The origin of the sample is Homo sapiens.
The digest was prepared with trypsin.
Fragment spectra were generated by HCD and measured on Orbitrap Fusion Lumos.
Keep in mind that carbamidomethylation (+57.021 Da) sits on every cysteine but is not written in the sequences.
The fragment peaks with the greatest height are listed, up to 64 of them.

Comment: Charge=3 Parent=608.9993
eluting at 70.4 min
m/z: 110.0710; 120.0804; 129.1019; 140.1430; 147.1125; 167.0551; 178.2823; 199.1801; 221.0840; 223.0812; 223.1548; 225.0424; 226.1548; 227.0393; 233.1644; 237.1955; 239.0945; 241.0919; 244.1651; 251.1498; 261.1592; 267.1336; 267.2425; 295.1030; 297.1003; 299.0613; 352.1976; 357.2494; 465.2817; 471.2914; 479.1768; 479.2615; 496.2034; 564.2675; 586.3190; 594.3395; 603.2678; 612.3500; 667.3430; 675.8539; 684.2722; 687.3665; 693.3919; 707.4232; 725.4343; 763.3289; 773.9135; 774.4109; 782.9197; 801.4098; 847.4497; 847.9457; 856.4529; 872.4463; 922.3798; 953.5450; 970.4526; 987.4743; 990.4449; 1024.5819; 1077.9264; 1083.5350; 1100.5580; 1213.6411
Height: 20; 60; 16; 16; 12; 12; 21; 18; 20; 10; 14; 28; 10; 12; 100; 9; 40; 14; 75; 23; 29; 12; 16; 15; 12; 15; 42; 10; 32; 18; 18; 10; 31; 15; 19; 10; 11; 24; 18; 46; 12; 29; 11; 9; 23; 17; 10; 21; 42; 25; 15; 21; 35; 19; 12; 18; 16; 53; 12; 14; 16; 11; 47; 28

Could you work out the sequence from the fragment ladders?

For the precursor at m/z 608.9993 in charge state 3+, the neutral mass is 1823.976 Da.

y series from the C-terminal end, starting value H2O + H+ (19.018):
y1 147.1125: +128.0947 = K
y2 244.1651: +97.0526 = P
y3 357.2494: +113.0843 = L/I
y4 471.2914: +114.0420 = N
y5 586.3190: +115.0276 = D
y6 687.3665: +101.0475 = T
y7 801.4098: +114.0433 = N
y8 872.4463: +71.0365 = A
y9 987.4743: +115.0280 = D
y10 1100.5580: +113.0837 = L/I
y11 1213.6411: +113.0831 = L/I
From the last y ion up to MH+: 611.34 = an unread stretch

b-ion ladder, read starting at the N-terminus, from a single proton (1.007):
b2 261.1592: +260.1519 = a gap, perhaps F + L/I
b ion 612.3500: +351.1908 = an unread stretch
b ion 725.4343: +113.0843 = L/I
b ion 953.5450: +228.1107 = a gap, perhaps D + L/I, or E + V, or M + P
b ion 1024.5819: +71.0369 = A

Reading, N- to C-terminus: <260.1519><351.1908>LLDANTDNLPK (unresolved stretches are given as masses). L is written for L/I.

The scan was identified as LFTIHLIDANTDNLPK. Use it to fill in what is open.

260.1519 = LF (calculated 260.152)
351.1908 = TIH (calculated 351.191)
Peptide mass: 1823.978 Da (calculated).

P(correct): 99%
Interpreted peaks:
110.0710 → imm H
120.0804 → imm F
129.1019 → y1-18
147.1125 → y1
223.1548 → internal IH-28
226.1548 → y2-18
233.1644 → a2
244.1651 → y2
251.1498 → internal IH
261.1592 → b2
352.1976 → internal TIH
357.2494 → y3
465.2817 → internal TIHL
471.2914 → y4
479.2615 → internal HLID
586.3190 → y5
594.3395 → b5-18
612.3500 → b5
667.3430 → y12-17^2+
675.8539 → y12^2+
687.3665 → y6
707.4232 → b6-18
725.4343 → b6
773.9135 → y14-18^2+
774.4109 → y14-17^2+
782.9197 → y14^2+
801.4098 → y7
847.4497 → y15-18^2+
847.9457 → y15-17^2+
856.4529 → y15^2+
872.4463 → y8
953.5450 → b8
970.4526 → y9-17
987.4743 → y9
1024.5819 → b9
1083.5350 → y10-17
1100.5580 → y10
1213.6411 → y11